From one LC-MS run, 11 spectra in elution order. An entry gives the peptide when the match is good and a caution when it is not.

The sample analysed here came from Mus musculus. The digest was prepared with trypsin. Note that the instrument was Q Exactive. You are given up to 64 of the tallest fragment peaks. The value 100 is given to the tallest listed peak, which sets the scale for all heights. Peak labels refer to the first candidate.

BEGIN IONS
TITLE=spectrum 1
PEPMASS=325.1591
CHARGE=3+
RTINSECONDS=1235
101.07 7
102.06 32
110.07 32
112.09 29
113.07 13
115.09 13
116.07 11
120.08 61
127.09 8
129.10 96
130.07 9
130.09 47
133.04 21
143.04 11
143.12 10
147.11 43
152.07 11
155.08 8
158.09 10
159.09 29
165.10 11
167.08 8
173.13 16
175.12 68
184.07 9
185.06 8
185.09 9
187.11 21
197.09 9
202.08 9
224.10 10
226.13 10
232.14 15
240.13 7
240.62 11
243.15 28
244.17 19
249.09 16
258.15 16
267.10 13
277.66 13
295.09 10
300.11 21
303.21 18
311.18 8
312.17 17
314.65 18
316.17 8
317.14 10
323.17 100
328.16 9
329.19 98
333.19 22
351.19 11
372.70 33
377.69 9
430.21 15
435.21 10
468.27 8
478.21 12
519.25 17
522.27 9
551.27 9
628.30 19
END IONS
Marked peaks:
ion	m/z
imm(R-17)	112.09
imm(C(cam))	133.04
y1-17	158.09
y3^2	165.10
y1	175.12
a2	202.08
y2	232.14
y4^2	243.15
y3-18	311.18
y3-17	312.17
y5-17^2	314.65
y5^2	323.17
y3	329.19
y6^2	372.70
y7^2	430.21
y4-17	468.27
y5-17	628.30
Best hit: NDVC[Carbamidomethyl]RPGR
Estimated confidence: 99%
Modified residues: carbamidomethylation on C4
Theoretical neutral mass: 972.4559 Da
Explained intensity: 38%
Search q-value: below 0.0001
From protein: Sodium/potassium-transporting ATPase subunit beta-2 (Atp1b2, P14231)
Protein's organism: Mus musculus

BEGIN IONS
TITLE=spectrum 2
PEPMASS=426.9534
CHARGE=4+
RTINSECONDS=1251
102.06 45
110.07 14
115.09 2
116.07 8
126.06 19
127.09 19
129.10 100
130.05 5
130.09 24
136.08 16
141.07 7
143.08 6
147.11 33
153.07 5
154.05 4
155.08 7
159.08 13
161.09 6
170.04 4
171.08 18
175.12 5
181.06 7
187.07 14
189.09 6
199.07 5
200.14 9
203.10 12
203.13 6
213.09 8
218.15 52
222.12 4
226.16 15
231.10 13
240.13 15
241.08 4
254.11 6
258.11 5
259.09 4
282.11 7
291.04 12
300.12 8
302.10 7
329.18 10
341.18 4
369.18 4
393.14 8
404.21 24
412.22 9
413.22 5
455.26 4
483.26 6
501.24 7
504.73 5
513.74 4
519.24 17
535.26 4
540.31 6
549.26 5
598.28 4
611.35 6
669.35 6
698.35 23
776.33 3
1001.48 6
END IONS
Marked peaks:
ion	m/z
a1	102.06
y1-18	129.10
y1-17	130.09
y1	147.11
a2	189.09
b2-18	199.07
y2-18	200.14
y2	218.15
int. DAA	258.11
b3-18	300.12
int. DGE	302.10
y3-18	329.18
int. PKD	341.18
y4	404.21
int. PKDA	412.22
int. PKDAA	483.26
y5-18	501.24
b9-18^2	513.74
y5	519.24
b10-18^2	549.26
int. PKDAAD	598.28
y10	1001.48
Best hit: ESTEEKPKDAADGEAK
Estimated confidence: 90%
Modified residues: none
Theoretical neutral mass: 1703.7850 Da
Explained intensity: 52%
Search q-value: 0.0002
From protein: Brain acid soluble protein 1 (Basp1, Q91XV3)
Protein's organism: Mus musculus

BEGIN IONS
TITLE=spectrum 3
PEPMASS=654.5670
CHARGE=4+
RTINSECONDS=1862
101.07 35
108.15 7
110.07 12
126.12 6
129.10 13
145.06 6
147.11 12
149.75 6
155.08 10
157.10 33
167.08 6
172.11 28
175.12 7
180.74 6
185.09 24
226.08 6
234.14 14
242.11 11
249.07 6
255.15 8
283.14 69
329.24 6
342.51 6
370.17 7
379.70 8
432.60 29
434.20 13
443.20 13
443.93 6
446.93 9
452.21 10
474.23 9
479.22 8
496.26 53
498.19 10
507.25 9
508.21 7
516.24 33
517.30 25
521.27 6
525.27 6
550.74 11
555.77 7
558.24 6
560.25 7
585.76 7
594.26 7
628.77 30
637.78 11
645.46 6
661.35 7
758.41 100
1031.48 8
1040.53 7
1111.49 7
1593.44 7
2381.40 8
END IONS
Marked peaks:
ion	m/z
a2	101.07
imm(H)	110.07
y1-18	129.10
y1	147.11
y2	234.14
int. SGP	242.11
int. PGQ	283.14
int. SPGQ	370.17
y8^2	379.70
b10-18^2	443.20
b10^2	452.21
b5	474.23
b12^2	516.24
y5	517.30
b13-18^2	550.74
y12-17^2	555.77
b14-18^2	594.26
b15-18^2	637.78
y7	661.35
y8	758.41
y11	1040.53
Best hit: GAHAHSGPTSAGSSSVPSPGQPGSPSVSK
Estimated confidence: 90%
Modified residues: none
Theoretical neutral mass: 2614.2372 Da
Explained intensity: 50%
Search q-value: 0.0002
From protein: Protein piccolo (Pclo, Q9QYX7)
Protein's organism: Mus musculus

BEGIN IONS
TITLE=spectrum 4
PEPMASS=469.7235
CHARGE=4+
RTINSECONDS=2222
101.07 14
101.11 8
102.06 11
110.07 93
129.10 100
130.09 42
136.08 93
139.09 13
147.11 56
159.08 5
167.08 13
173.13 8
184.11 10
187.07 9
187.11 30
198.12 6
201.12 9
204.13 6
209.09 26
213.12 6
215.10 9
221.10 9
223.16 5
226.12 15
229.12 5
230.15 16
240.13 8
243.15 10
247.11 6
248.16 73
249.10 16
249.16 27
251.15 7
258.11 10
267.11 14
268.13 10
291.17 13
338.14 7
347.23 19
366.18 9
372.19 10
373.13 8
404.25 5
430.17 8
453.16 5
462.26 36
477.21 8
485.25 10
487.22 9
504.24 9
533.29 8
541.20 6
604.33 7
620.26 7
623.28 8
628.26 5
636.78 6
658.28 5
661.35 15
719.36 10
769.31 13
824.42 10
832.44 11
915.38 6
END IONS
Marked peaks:
ion	m/z
imm(Q)	101.07
imm(K)	101.11
imm(E)	102.06
imm(H)	110.07
y1-18	129.10
y1-17	130.09
imm(Y)	136.08
y1	147.11
int. DA-28	159.08
int. VT-28	173.13
int. DA	187.07
int. DV-28	187.11
int. VT	201.12
int. DV	215.10
int. HL-28	223.16
b2-17	226.12
int. LD	229.12
y2-18	230.15
b2	243.15
y2	248.16
int. EH-18	249.10
int. HL	251.15
int. DAA	258.11
int. EH	267.11
y3	347.23
int. HLD	366.18
b3	372.19
int. EDQ	373.13
int. YEH	430.17
y4	462.26
y9^2	485.25
b4	487.22
y5	533.29
y6	604.33
b10-17^2	628.26
b10^2	636.78
y7	719.36
y8	832.44
Best hit: NKEDQYEHLDAADVTK
Estimated confidence: 99%
Modified residues: none
Theoretical neutral mass: 1874.8646 Da
Explained intensity: 76%
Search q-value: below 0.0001
From protein: Heat shock 70 kDa protein 4 (Hspa4, Q61316)
Protein's organism: Mus musculus
Probably mixed in: LYEQLSGK (2+), giving y2 204.13, y3 291.17, y4 404.25, y6 661.35, y7 824.42

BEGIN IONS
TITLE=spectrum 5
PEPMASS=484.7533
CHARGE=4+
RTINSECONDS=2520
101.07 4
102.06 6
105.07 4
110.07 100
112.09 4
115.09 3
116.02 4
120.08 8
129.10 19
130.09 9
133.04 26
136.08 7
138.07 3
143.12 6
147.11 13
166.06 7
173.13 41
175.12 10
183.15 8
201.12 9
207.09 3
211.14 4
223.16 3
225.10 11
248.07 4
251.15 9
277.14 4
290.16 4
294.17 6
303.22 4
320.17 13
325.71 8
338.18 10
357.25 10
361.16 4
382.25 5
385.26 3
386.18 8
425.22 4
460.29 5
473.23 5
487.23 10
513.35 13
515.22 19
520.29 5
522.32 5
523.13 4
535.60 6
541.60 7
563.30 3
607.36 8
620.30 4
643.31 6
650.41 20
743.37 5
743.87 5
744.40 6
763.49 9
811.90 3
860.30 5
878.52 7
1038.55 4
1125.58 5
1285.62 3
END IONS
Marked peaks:
ion	m/z
imm(H)	110.07
imm(R-17)	112.09
y1-18	129.10
y1-17	130.09
imm(C(cam))	133.04
y1	147.11
a2	173.13
int. PL-28	183.15
b2	201.12
int. HS-18	207.09
int. PL	211.14
int. LH-28	223.16
int. HS	225.10
int. C[Carbamidomethyl]S	248.07
int. LH	251.15
int. HR	294.17
int. SLH-18	320.17
y5^2	325.71
int. SLH	338.18
y3	357.25
int. SLC[Carbamidomethyl]	361.16
y6^2	382.25
int. SLHS	425.22
y4	513.35
b5-18	520.29
y13^3	541.60
y9^2	563.30
y10^2	643.31
y5	650.41
y12^2	743.37
y12^2 isotope	743.87
y6	763.49
y13^2	811.90
y7	878.52
y8	1038.55
y9	1125.58
y10	1285.62
Best hit: LSLHSLC[Carbamidomethyl]SC[Carbamidomethyl]DIHRPLK
Estimated confidence: 99%
Modified residues: carbamidomethylation on C7 and carbamidomethylation on C9
Theoretical neutral mass: 1934.9819 Da
Explained intensity: 73%
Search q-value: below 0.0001
From protein: Copine-6 (Cpne6, Q9Z140)
Protein's organism: Mus musculus

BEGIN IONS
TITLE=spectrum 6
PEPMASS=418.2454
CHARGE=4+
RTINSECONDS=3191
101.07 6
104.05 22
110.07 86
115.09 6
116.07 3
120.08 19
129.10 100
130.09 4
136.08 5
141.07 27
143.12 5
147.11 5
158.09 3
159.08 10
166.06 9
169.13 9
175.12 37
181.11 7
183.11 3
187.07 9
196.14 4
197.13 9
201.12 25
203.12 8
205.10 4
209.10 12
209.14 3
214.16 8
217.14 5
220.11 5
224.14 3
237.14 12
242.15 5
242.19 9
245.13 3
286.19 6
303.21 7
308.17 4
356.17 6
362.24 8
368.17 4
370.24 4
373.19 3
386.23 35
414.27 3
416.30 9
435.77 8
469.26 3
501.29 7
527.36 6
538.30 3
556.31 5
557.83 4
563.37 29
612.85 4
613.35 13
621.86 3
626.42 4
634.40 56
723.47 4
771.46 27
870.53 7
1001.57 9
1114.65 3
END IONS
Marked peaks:
ion	m/z
imm(Q)	101.07
imm(M)	104.05
imm(H)	110.07
imm(F)	120.08
y1-17	158.09
a2	159.08
y1	175.12
int. HA-28	181.11
b2	187.07
int. HA	209.10
int. VH-28	209.14
int. QL-28	214.16
int. LM-28	217.14
int. VH	237.14
int. QL	242.15
int. LK	242.19
int. LM	245.13
y2-17	286.19
y2	303.21
int. VHA	308.17
int. MVH	368.17
int. LKQ	370.24
int. QLM	373.19
y6^2	386.23
y3	416.30
y7^2	435.77
y8^2	501.29
b5-18	538.30
b5	556.31
y9^2	557.83
y4	563.37
y10-17^2	613.35
y10^2	621.86
y5	634.40
y6	771.46
y7	870.53
y8	1001.57
y9	1114.65
Best hit: ADLKQLMVHAFIKR
Estimated confidence: 99%
Modified residues: none
Theoretical neutral mass: 1668.9498 Da
Explained intensity: 65%
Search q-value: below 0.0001
From protein: Dual specificity mitogen-activated protein kinase kinase 1 (Map2k1, P31938)
Protein's organism: Mus musculus

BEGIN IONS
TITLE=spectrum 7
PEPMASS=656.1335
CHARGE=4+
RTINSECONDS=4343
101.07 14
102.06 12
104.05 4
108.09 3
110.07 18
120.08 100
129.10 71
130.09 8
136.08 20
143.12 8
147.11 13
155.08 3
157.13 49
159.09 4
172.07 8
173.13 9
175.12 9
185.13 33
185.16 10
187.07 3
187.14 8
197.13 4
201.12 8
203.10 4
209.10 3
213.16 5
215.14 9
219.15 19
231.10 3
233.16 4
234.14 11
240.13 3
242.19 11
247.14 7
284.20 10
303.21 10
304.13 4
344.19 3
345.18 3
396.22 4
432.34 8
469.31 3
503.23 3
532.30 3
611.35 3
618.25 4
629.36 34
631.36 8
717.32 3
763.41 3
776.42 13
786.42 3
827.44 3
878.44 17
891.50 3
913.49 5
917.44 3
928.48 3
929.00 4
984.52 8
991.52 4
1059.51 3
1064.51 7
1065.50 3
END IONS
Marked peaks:
ion	m/z
imm(Q)	101.07
imm(E)	102.06
imm(H)	110.07
imm(F)	120.08
y1-18	129.10
y1-17	130.09
y1	147.11
int. PG	155.08
a2	157.13
b2	185.13
int. LV-28	185.16
int. GE	187.07
int. TL-28	187.14
int. TL-18	197.13
int. ET-28	203.10
int. AH	209.10
int. LV	213.16
int. TL	215.14
int. ET	231.10
y2	234.14
int. LK	242.19
b3	284.20
y3-18	344.19
y3-17	345.18
int. PGLQ	396.22
int. VLKQ	469.31
y5	532.30
y6-18	611.35
y6	629.36
y7	776.42
y8	913.49
y17^2	928.48
y9	984.52
Best hit: ALVLKQLGETLTELKAHFPGLQSK
Estimated confidence: 90%
Modified residues: none
Theoretical neutral mass: 2620.4952 Da
Explained intensity: 71%
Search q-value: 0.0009
From protein: SRC kinase signaling inhibitor 1 (Srcin1, Q9QWI6)
Protein's organism: Mus musculus

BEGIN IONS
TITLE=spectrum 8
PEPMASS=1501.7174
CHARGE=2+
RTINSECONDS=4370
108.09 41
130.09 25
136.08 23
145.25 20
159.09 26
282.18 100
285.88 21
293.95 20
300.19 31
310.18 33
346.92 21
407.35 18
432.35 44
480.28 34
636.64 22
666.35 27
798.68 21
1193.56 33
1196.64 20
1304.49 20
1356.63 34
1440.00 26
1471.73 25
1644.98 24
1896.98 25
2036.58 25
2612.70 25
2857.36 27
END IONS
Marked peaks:
ion	m/z
y1-17	130.09
imm(Y)	136.08
imm(W)	159.09
b3-18	282.18
b3	300.19
y2	310.18
y4	480.28
y6	666.35
y11	1193.56
y12	1356.63
Best hit: ISVVWNDDDSSTLTIYNANIDDAGIYK
Estimated confidence: 60%
Not ruled out: something unlisted (confidence 40%)

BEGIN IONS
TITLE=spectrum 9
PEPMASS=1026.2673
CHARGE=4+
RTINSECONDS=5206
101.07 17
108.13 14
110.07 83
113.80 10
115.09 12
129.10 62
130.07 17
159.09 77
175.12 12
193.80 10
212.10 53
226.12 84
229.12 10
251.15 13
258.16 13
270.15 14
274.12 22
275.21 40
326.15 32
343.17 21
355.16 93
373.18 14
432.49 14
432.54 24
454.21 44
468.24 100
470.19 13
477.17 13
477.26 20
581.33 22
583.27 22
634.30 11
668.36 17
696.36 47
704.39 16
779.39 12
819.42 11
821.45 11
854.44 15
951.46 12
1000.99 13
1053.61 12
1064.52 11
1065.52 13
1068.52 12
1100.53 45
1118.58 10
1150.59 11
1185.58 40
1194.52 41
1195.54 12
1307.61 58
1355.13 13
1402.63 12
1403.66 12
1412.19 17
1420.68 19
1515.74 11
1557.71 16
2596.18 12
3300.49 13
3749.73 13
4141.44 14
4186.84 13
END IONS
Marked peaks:
ion	m/z
imm(Q)	101.07
imm(H)	110.07
y1-18	129.10
imm(W)	159.09
b2	229.12
y2	275.21
int. PNN	326.15
int. PQE	355.16
int. SWV	373.18
int. PNNQ	454.21
int. PQEL	468.24
int. DPQE	470.19
y4	477.26
int. PQELL	581.33
b5	583.27
a6	668.36
b6	696.36
y6	704.39
y13^2	779.39
y7	819.42
y18^2	1064.52
b9-17	1065.52
y10	1194.52
y11	1307.61
y12-17	1403.66
y12	1420.68
Best hit: LDPQELLSWVVPNNQGIAQEEALHLIDEMDLNSDKK
Estimated confidence: 90%
Modified residues: none
Theoretical neutral mass: 4101.0365 Da
Explained intensity: 57%
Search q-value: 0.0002
From protein: Reticulocalbin-2 (Rcn2, Q8BP92)
Protein's organism: Mus musculus

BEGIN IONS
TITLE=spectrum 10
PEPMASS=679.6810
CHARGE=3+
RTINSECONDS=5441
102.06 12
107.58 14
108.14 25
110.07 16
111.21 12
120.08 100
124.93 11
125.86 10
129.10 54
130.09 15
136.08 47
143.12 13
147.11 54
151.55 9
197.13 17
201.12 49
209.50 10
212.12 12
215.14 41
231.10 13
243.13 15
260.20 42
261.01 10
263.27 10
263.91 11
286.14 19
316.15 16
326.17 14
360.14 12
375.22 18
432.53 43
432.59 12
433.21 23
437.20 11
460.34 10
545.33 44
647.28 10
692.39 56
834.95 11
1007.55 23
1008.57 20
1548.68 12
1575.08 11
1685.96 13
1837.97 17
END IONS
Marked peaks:
ion	m/z
a1	102.06
imm(F)	120.08
y1-18	129.10
y1-17	130.09
y1	147.11
int. LS	201.12
a2	215.14
int. TE	231.10
b2	243.13
y2	260.20
int. GLD	286.14
int. SDL	316.15
b3-18	326.17
int. TEE	360.14
y3	375.22
int. DIFG	433.21
y5	545.33
y6	692.39
y9	1007.55
Best hit: ELTEESDLLSDIFGLDLK
Estimated confidence: 90%
Modified residues: none
Theoretical neutral mass: 2036.0201 Da
Explained intensity: 61%
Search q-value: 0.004
From protein: Ryanodine receptor 2 (Ryr2, E9Q401)
Protein's organism: Mus musculus

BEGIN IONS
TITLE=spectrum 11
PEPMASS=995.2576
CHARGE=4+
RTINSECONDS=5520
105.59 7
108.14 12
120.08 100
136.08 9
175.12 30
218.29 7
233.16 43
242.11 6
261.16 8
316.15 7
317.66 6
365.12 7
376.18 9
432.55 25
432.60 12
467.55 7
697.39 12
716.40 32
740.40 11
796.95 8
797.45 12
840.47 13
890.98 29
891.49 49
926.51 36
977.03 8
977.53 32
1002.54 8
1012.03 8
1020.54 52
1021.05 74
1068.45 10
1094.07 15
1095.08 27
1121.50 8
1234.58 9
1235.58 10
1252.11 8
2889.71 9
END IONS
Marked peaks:
ion	m/z
imm(F)	120.08
imm(Y)	136.08
y1	175.12
a2	233.16
b2	261.16
int. SDL	316.15
b3	376.18
y6	716.40
y12^2	740.40
y13^2	796.95
y13^2 isotope	797.45
y14^2	840.47
y15^2	890.98
y15^2 isotope	891.49
y16^2	926.51
y17^2	977.03
y18-17^2	1012.03
y18^2	1020.54
y18^2 isotope	1021.05
y19^2	1094.07
b9	1121.50
b10	1234.58
b10 isotope	1235.58
Best hit: LFDQFFGEHLLESDLFSTATSLSPFYLRPPSFLR
Estimated confidence: 90%
Modified residues: none
Theoretical neutral mass: 3977.0040 Da
Explained intensity: 75%
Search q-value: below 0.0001
From protein: Alpha-crystallin B chain (Cryab, P23927)
Protein's organism: Mus musculus